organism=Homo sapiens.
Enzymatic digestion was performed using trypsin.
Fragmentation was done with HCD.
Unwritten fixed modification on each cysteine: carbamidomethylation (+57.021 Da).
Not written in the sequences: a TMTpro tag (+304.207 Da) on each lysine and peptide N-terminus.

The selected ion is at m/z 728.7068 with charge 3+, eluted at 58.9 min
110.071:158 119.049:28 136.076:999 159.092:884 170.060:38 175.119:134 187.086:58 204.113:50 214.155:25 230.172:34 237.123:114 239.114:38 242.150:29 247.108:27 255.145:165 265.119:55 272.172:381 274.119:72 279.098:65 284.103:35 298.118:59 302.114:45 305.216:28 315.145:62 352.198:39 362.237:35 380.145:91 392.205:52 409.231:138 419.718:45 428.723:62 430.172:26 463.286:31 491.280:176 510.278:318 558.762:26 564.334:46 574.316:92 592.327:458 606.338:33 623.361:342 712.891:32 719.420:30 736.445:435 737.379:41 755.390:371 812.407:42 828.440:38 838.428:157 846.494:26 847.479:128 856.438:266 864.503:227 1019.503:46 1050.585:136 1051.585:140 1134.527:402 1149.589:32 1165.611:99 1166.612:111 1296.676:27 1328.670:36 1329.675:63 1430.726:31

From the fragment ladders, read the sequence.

Converting the precursor at m/z 728.7068 (3+) to neutral mass gives 2183.099 Da.

y ladder (C-terminus first), start = water + proton (19.018):
y1 175.119: +156.101 = R
y2 272.172: +97.053 = P
y3 409.231: +137.059 = H
y4 510.278: +101.047 = T
y5 623.361: +113.083 = L/I
y6 736.445: +113.084 = L/I
y7 864.503: +128.058 = Q
y8 1050.585: +186.082 = W
y9 1165.611: +115.026 = D
y10 1328.670: +163.059 = Y
Between the last y ion and the whole peptide (MH+): 855.44 = a gap (residues unknown)

Start at 1.007 (a proton) and follow the b series from the N-terminus:
b1 362.237: +361.230 = G with the terminal +304.21
b2 491.280: +129.043 = E
b3 592.327: +101.047 = T
b4 755.390: +163.063 = Y
b5 856.438: +101.048 = T
b6 1019.503: +163.065 = Y
b7 1134.527: +115.024 = D

The peptide GETYTYDWQLITHPR is the match, with a theoretical mass of 2183.097 Da. These steps cannot tell L from I.

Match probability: 99%
Fragment ions: 175.119 is y1; 272.172 is y2; 409.231 is y3; 510.278 is y4; 623.361 is y5; 736.445 is y6; 864.503 is y7; 1050.585 is y8; 1165.611 is y9; 1328.670 is y10; 362.237 is b1; 491.280 is b2; 592.327 is b3; 755.390 is b4; 856.438 is b5; 1019.503 is b6; 1134.527 is b7; 255.145 is y2-NH3; 392.205 is y3-NH3; 606.338 is y5-NH3; 719.420 is y6-NH3; 846.494 is y7-H2O; 847.479 is y7-NH3; 574.316 is b3-H2O; 737.379 is b4-H2O; 838.428 is b5-H2O; 463.286 is a2; 564.334 is a3; 828.440 is a5; 214.155 is int. QL-CO; 237.123 is int. TY-CO; 239.114 is int. TH; 242.150 is int. QL; 247.108 is int. TY-H2O; 265.119 is int. TY; 274.119 is int. DW-CO; 279.098 is int. YD; 302.114 is int. DW; 315.145 is int. WQ; 352.198 is int. ITH; 380.145 is int. TYD; 430.172 is int. DWQ; 110.071 is immonium H; 136.076 is immonium Y; 159.092 is immonium W; 305.216 is intact tag; 1051.585 is y8 iso1; 1166.612 is y9 iso1